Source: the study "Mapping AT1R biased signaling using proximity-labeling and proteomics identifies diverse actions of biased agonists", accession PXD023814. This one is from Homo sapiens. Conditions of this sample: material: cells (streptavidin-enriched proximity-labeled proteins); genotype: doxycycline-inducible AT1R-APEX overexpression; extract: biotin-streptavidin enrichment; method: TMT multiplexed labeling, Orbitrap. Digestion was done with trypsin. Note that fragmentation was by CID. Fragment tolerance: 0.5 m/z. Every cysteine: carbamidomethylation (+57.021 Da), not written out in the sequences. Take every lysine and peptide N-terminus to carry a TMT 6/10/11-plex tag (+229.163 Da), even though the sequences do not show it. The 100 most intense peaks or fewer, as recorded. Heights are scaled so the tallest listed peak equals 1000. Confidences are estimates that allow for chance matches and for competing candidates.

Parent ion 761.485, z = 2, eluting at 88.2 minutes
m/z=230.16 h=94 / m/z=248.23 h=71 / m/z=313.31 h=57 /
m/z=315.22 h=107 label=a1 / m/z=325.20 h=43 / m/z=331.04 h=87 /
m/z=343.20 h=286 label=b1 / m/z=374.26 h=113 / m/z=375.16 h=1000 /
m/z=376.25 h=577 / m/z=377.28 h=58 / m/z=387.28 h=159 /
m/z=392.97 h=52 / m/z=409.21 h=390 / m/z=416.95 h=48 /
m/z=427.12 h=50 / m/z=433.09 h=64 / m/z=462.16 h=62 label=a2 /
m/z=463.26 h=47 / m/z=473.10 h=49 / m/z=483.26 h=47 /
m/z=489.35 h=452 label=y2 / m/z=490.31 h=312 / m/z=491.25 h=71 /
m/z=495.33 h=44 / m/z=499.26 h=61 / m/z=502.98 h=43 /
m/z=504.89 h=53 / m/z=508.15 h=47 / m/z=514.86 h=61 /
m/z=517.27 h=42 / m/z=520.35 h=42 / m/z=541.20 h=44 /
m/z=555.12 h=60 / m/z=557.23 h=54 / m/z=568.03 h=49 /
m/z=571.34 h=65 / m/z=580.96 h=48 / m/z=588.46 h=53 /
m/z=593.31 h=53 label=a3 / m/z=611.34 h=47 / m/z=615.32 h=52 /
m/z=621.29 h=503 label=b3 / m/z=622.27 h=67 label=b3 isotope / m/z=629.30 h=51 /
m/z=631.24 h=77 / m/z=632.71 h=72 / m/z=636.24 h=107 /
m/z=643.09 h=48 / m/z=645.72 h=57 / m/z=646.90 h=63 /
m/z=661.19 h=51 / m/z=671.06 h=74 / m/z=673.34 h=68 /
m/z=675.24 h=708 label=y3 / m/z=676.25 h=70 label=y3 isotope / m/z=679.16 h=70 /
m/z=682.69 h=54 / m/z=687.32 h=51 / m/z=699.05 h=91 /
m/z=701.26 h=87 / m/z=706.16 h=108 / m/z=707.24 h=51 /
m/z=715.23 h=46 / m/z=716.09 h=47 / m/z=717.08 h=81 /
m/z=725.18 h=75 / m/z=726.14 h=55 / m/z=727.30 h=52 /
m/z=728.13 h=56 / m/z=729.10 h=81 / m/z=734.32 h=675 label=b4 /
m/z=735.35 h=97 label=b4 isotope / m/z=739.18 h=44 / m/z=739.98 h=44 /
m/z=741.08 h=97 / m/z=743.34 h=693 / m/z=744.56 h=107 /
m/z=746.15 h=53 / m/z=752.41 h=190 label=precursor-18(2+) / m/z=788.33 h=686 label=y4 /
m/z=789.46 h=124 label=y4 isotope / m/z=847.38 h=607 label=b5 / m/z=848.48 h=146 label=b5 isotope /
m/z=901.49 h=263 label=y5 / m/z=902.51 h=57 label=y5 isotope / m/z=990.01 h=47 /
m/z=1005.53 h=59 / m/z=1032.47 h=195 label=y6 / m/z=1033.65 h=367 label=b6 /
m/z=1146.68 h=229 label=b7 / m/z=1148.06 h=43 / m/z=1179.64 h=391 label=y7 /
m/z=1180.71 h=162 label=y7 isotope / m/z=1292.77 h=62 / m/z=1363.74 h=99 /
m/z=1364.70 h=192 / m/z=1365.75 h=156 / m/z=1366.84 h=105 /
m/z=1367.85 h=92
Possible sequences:
- LFMILWLK (firm, 99%)
Modified residues: only the fixed ones
Formula: C71[13C]8H126N12[15N]2O13S
Calculated monoisotopic mass: 1520.9559 Da
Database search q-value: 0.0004
Observed mass: 1520.955 Da
Order taken from the database: none